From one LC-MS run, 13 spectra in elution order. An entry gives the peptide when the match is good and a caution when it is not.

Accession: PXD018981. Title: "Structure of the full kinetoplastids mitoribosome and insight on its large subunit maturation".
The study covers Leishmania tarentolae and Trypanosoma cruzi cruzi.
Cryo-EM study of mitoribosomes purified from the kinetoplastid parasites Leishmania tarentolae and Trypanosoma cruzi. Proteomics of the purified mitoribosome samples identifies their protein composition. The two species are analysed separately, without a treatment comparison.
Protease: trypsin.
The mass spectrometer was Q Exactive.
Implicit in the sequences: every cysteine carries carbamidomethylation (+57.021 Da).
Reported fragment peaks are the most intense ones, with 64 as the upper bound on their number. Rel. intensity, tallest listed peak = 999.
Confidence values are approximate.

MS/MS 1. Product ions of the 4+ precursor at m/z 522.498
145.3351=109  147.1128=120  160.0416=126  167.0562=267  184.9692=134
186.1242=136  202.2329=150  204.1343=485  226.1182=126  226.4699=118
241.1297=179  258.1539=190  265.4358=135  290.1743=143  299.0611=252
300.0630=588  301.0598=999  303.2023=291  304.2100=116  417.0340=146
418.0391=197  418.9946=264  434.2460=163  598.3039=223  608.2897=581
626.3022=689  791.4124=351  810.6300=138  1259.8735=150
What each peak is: y1 (147.1128), y2 (204.1343), y3 (303.2023), y4 (434.2460), y8 (791.4124), b2 (258.1539), b6 (626.3022), y2-H2O (186.1242), b2-NH3 (241.1297), b6-H2O (608.2897), a6 (598.3039)
Putative peptide: TRHGSSPGSNNNSGGDKMVGK, 0.90
Share of listed intensity explained: 45%

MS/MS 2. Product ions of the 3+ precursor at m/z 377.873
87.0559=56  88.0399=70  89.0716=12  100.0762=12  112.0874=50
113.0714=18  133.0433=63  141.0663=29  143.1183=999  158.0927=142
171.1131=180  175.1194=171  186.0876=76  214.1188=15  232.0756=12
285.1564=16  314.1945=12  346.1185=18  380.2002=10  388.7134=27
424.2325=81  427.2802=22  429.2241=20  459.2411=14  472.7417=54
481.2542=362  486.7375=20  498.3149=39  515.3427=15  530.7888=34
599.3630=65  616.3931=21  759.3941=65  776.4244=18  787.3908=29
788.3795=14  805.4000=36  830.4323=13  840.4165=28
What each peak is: y1 (175.1194), y4 (515.3427), y5 (616.3931), y6 (776.4244), y6++ (388.7134), y7++ (424.2325), y8++ (481.2542), y9++ (530.7888), b2 (171.1131), b3 (285.1564), y1-NH3 (158.0927), y2-NH3 (314.1945), y3-NH3 (427.2802), y4-NH3 (498.3149), y5-NH3 (599.3630), y6-NH3 (759.3941), y6-NH3++ (380.2002), y7-NH3 (830.4323), y8-NH3++ (472.7417), a2 (143.1183), NA internal (186.0876), VN internal (214.1188), AC internal (232.0756), NAC internal (346.1185), immonium N (87.0559), immonium R-NH3 (112.0874), immonium C(cam) (133.0433)
Putative peptide: AVNACTALRR, 0.99
Share of listed intensity explained: 90%

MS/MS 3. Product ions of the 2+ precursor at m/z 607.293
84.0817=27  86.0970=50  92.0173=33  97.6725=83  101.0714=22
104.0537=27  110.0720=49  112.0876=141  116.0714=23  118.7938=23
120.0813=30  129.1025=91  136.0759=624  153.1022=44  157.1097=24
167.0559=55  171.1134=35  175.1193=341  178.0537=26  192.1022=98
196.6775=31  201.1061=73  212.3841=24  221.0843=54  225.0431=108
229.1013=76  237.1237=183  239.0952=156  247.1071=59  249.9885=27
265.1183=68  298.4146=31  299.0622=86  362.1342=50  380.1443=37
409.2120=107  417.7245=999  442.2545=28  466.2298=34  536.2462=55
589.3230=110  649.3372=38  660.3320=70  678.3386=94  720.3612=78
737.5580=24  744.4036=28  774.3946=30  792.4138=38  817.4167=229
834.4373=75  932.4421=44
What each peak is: y1 (175.1193), y6 (834.4373), y6++ (417.7245), b2 (265.1183), b3 (380.1443), y1-H2O (157.1097), y3-NH3 (442.2545), y4-NH3 (589.3230), y5-NH3 (720.3612), y6-NH3 (817.4167), y6-NH3++ (409.2120), y7-NH3 (932.4421), y7-H2O++ (466.2298), b2-H2O (247.1071), b3-H2O (362.1342), a2 (237.1237), PM-CO internal (201.1061), PM internal (229.1013), PMFQR internal (660.3320), immonium Q (101.0714), immonium M (104.0537), immonium R-NH3 (112.0876), immonium F (120.0813), immonium Y (136.0759)
Putative peptide: YTDPMFQRR, 0.80

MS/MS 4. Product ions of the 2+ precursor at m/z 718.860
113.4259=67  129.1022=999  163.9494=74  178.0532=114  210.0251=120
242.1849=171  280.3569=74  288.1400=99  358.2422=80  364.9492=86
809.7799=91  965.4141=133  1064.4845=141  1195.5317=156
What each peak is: y8 (965.4141), y9 (1064.4845), y10 (1195.5317), b2 (242.1849), y1-H2O (129.1022)
Putative peptide: LKMVEESMENVK, 0.90
Share of listed intensity explained: 67%

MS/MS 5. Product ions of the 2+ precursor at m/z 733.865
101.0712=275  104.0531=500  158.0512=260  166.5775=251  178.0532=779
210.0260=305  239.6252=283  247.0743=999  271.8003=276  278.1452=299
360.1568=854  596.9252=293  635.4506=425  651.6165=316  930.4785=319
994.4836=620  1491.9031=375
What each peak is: y8 (994.4836), b2 (247.0743), b3 (360.1568), immonium Q (101.0712), immonium M (104.0531)
Putative peptide: MDLIDDQM[Oxidation]LTKK, 0.90
Share of listed intensity explained: 44%

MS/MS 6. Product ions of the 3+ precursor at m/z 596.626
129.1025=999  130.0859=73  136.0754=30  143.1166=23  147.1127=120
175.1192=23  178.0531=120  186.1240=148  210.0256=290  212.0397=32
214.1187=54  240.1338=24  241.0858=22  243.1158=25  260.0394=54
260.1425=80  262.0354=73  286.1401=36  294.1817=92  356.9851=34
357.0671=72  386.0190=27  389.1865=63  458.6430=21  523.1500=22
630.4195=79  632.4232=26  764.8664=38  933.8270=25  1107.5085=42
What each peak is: y1 (147.1127), y2 (294.1817), y12++ (764.8664), b2 (260.1425), b3 (389.1865), y1-H2O (129.1025), y1-NH3 (130.0859), b2-NH3 (243.1158), immonium Y (136.0754)
Putative peptide: MKESEEEARYLQFK, 0.90
Share of listed intensity explained: 55%

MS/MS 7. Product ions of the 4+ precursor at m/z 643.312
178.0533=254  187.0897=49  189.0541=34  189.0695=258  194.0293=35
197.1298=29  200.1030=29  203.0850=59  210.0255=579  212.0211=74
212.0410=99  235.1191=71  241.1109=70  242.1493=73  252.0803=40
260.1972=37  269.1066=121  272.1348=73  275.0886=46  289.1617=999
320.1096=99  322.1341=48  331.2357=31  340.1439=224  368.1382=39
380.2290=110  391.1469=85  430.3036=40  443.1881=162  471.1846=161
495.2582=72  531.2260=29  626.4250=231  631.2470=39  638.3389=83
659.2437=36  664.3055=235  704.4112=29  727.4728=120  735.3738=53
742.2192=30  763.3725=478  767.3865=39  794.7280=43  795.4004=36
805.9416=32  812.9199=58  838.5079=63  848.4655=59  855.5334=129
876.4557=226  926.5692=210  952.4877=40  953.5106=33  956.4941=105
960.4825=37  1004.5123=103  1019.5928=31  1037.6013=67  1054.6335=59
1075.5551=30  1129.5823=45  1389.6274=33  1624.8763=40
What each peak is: y2 (289.1617), y17++ (956.4941), y21+++ (794.7280), b2 (189.0695), b3 (320.1096), b4 (391.1469), b6 (659.2437), y2-NH3 (272.1348), y8-NH3 (952.4877), a6 (631.2470), AMH internal (340.1439), PPGK internal (380.2290), MAMH internal (471.1846), PPGKD internal (495.2582)
Putative peptide: GMMAMHPPGKDGIFMPNRVVDNR, 0.60

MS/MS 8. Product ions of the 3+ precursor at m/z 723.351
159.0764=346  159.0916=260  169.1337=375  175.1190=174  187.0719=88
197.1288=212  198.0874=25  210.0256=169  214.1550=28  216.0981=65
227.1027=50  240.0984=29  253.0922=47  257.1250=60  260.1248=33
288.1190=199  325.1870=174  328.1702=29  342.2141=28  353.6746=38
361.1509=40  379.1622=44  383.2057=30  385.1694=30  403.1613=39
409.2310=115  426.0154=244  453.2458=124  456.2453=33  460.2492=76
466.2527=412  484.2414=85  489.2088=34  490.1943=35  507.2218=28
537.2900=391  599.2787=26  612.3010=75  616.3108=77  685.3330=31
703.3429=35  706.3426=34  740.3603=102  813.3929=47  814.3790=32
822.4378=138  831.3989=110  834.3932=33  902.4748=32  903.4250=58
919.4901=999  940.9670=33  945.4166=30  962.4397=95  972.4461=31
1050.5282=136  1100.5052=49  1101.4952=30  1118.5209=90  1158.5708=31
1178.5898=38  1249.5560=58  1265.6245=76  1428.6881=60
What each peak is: y1 (175.1190), y3 (409.2310), y4 (466.2527), y5 (537.2900), y7 (822.4378), y8 (919.4901), y8++ (460.2492), y9 (1050.5282), y10 (1178.5898), y11 (1265.6245), y12 (1428.6881), y16++ (940.9670), b2 (159.0764), b3 (288.1190), b4 (385.1694), b5 (484.2414), b6 (612.3010), b7 (740.3603), b8 (903.4250), b10 (1118.5209), b11 (1249.5560), y6-NH3 (706.3426), y6-NH3++ (353.6746), y14-NH3++ (834.3932), b9-H2O (972.4461), b10-H2O (1100.5052), b10-NH3 (1101.4952), a3 (260.1248), a5 (456.2453), PV-CO internal (169.1337), GE internal (187.0719), PV internal (197.1288), SQ-H2O internal (198.0874), SQ internal (216.0981), EP internal (227.1027), QQ internal (257.1250), PVQ internal (325.1870), MPV internal (328.1702), QYS-H2O internal (361.1509), QYS internal (379.1622), PVW internal (383.2057), PVQQ internal (453.2458), QQYS internal (507.2218), PVQQY internal (616.3108), PVQQYS internal (703.3429), immonium W (159.0916)
Putative peptide: TGEPVQQYSQMPVWAGPHR, 0.99
Share of listed intensity explained: 84%

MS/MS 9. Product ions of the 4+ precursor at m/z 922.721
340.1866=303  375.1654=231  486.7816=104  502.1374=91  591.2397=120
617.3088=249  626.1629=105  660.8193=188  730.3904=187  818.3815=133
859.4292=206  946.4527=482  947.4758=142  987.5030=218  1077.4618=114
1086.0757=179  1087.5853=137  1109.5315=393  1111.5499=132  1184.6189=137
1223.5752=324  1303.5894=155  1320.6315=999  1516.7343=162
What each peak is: y5 (617.3088), y6 (730.3904), y7 (859.4292), y8 (946.4527), y9 (1109.5315), y10 (1223.5752), y11 (1320.6315), y11++ (660.8193), y13 (1516.7343), b21++ (1184.6189), y11-NH3 (1303.5894), PEL internal (340.1866), PNY internal (375.1654), PNYSE internal (591.2397)
Putative peptide: VVPELPEKYRPHQNGIDQAPVPNYSEINQMPK, 0.90
Share of listed intensity explained: 75%

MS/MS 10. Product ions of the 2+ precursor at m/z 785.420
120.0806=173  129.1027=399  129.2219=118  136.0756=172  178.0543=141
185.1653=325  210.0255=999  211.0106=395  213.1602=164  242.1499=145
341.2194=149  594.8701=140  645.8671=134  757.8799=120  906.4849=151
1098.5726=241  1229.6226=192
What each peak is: y9 (1098.5726), y10 (1229.6226), b2 (213.1602), b3 (341.2194), y1-H2O (129.1027), a2 (185.1653), immonium F (120.0806), immonium Y (136.0756)
Putative peptide: VLQMFYDDLAVKK, 0.90
Share of listed intensity explained: 44%

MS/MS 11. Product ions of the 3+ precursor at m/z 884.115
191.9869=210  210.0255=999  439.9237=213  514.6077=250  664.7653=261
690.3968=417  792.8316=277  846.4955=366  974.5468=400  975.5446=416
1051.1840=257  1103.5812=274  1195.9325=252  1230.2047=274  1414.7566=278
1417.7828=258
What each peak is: y6 (690.3968), y8 (846.4955), y10 (974.5468), y11 (1103.5812), y14 (1414.7566), y10 iso1 (975.5446)
Putative peptide: TVTDLHAEHMTPTIEGAGVAPSLFR, 0.60

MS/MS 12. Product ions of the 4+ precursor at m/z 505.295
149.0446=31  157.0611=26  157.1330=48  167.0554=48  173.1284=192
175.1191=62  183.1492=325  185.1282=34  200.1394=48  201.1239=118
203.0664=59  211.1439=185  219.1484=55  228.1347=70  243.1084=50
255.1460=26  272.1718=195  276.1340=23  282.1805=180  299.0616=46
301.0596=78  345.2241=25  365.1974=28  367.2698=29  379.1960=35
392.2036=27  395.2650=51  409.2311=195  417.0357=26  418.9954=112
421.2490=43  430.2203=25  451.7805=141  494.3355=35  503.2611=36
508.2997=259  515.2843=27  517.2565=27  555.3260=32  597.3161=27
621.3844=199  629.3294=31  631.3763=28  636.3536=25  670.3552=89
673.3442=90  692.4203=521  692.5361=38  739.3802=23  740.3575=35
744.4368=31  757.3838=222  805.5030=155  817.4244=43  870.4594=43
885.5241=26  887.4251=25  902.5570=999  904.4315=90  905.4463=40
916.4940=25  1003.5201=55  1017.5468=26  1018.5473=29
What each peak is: y1 (175.1191), y2 (272.1718), y3 (409.2311), y4 (508.2997), y5 (621.3844), y6 (692.4203), y7 (805.5030), y8 (902.5570), y8++ (451.7805), b2 (201.1239), b5 (515.2843), b9 (1017.5468), y2-NH3 (255.1460), y3-NH3 (392.2036), y8-NH3 (885.5241), a2 (173.1284), LA-CO internal (157.1330), PL-CO internal (183.1492), LA internal (185.1282), AK internal (200.1394), SD internal (203.0664), PL internal (211.1439), LN internal (228.1347), NQ internal (243.1084), QF internal (276.1340), PLA internal (282.1805), PLAL internal (395.2650), PLALV internal (494.3355), LNQF internal (503.2611), b9 iso1 (1018.5473)
Putative peptide: ISDAKLNQFVPLALVHPR, 0.99
Share of listed intensity explained: 73%

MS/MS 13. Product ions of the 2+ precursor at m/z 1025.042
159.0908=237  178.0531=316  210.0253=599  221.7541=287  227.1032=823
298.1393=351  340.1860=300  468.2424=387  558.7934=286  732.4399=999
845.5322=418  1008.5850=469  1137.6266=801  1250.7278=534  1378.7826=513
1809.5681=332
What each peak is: y6 (732.4399), y7 (845.5322), y8 (1008.5850), y9 (1137.6266), y10 (1250.7278), y11 (1378.7826), PE internal (227.1032), APE internal (298.1393), PEL internal (340.1860)
Putative peptide: EMAPELQLEYIPVIFTR, 0.90
Share of listed intensity explained: 68%